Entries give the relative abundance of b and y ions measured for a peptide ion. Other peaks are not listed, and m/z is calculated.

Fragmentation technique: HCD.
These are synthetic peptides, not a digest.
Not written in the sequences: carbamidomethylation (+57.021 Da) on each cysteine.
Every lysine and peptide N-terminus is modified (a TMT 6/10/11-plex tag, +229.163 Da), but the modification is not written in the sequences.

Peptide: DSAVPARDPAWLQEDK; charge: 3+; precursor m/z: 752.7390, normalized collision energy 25
376.276 = 33 (y1)
521.280 = 100 (b8 2+)
940.971 = 67 (b15 2+)
1215.657 = 33 (y8)

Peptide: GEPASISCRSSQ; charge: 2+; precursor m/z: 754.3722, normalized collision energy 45
147.076 = 25 (y1)
234.108 = 11 (y2)
287.192 = 61 (b1)
416.234 = 100 (b2)
477.242 = 8 (y4)
513.287 = 13 (b3)
584.324 = 39 (b4)
594.306 = 6 (b9 2+)
637.272 = 7 (y5)
671.356 = 78 (b5)
724.304 = 13 (y6)
784.440 = 12 (b6)
837.388 = 5 (y7)
871.472 = 9 (b7)
924.420 = 10 (y8)
995.457 = 6 (y9)
1031.503 = 3 (b8)
1092.510 = 31 (y10)
1221.553 = 5 (y11)

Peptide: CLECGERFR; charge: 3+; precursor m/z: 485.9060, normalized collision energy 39
175.119 = 53 (y1)
239.648 = 23 (y3 2+)
304.169 = 3 (y4 2+)
322.187 = 25 (y2)
332.680 = 8 (y5 2+)
390.201 = 100 (b1)
412.695 = 62 (y6 2+)
477.217 = 4 (y7 2+)
478.288 = 6 (y3)
503.285 = 66 (b2)
533.759 = 19 (y8 2+)
567.765 = 18 (b7 2+)
632.328 = 59 (b3)
792.358 = 4 (b4)
824.383 = 4 (y6)
849.380 = 4 (b5)
978.422 = 4 (b6)

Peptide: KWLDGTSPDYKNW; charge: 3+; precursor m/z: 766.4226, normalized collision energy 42
205.097 = 7 (y1)
294.218 = 28 (b1 2+)
319.140 = 3 (y2)
387.257 = 35 (b2 2+)
443.799 = 23 (b3 2+)
501.313 = 100 (b4 2+)
526.274 = 2 (y6 2+)
529.824 = 22 (b5 2+)
580.347 = 18 (b6 2+)
587.428 = 36 (b1)
623.863 = 12 (b7 2+)
676.398 = 17 (y3)
729.903 = 21 (b9 2+)
773.507 = 12 (b2)
839.461 = 27 (y4)
886.591 = 6 (b3)
954.488 = 6 (y5)
1001.618 = 23 (b4)
1051.541 = 16 (y6)
1058.640 = 6 (b5)
1138.573 = 5 (y7)
1159.688 = 4 (b6)
1246.720 = 4 (b7)
1296.642 = 6 (y9)
1458.799 = 4 (b9)
1524.753 = 2 (y11)

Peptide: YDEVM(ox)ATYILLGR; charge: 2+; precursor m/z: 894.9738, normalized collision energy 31
175.119 = 32 (y1)
232.140 = 8 (y2)
345.224 = 7 (y3)
393.234 = 39 (b1)
458.309 = 14 (y4)
508.260 = 100 (b2)
571.393 = 7 (y5)
637.303 = 49 (b3)
734.456 = 8 (y6)
736.371 = 34 (b4)
835.504 = 5 (y7)
1053.576 = 6 (y9)
1055.492 = 13 (b7)
1152.645 = 5 (y10)
1281.687 = 24 (y11)
1331.639 = 17 (b9)
1396.714 = 18 (y12)
1444.723 = 5 (b10)
1614.829 = 13 (b12)

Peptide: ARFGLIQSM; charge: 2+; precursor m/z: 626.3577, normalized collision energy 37
150.058 = 36 (y1)
237.090 = 30 (y2)
301.207 = 4 (b1)
331.203 = 11 (b4 2+)
365.149 = 5 (y3)
387.745 = 28 (b5 2+)
444.287 = 31 (b6 2+)
457.308 = 6 (b2)
508.316 = 100 (b7 2+)
551.832 = 30 (b8 2+)
661.398 = 8 (b4)
774.482 = 48 (b5)
887.566 = 47 (b6)
951.508 = 4 (y8)
1015.625 = 18 (b7)
1102.657 = 4 (b8)